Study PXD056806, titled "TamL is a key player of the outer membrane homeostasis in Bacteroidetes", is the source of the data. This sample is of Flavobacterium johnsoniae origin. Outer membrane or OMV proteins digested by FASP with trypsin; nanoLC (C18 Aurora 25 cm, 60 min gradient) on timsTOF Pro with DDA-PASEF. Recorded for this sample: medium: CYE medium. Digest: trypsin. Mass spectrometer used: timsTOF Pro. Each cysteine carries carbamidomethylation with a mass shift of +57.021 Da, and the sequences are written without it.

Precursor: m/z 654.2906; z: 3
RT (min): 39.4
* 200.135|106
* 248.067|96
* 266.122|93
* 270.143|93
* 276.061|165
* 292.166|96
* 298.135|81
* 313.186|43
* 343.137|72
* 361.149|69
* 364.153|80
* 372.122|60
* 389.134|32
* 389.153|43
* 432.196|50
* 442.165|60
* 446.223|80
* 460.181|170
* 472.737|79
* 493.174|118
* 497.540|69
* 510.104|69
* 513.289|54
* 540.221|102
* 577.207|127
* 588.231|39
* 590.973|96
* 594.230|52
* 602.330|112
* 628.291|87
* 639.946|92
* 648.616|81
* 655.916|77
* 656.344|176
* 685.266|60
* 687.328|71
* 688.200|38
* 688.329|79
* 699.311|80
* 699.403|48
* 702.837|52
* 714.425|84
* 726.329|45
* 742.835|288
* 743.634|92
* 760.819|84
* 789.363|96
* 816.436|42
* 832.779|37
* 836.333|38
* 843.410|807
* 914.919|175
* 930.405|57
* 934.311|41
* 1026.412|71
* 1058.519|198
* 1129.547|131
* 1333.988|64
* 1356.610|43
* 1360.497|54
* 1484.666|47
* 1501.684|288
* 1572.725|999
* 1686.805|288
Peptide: N[Deamidated]CLAQDEANDDLYYKK
Conf.: 0.99
Modifications: deamidation on N1 | Elemental formula: C83H125N21O32S | Calculated mass: 1959.8520 Da | Precursor error: -1.0 ppm | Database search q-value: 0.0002 | Measured neutral mass: 1959.850 Da | Residues the ladder does not order: N1-C2, D6-E7, L12-K16
Interpreted peaks: a2 (248.067), b2 (276.061), int YK (292.166), int LAQ (313.186), a3 (361.149), b3-NH3 (372.122), b3 (389.153), a4 (432.196), b4 (460.181), y7 2+ (472.737), parent-NH3 3+ (648.616), b6-H2O (685.266), y11 2+ (687.328), y5 (714.425), y12-NH3 2+ (742.835), y14 2+ (843.410), y15-NH3 2+ (914.919), y8 (1058.519), y9 (1129.547), y11-NH3 (1356.610), y12-NH3 (1484.666), y12 (1501.684), y13 (1572.725)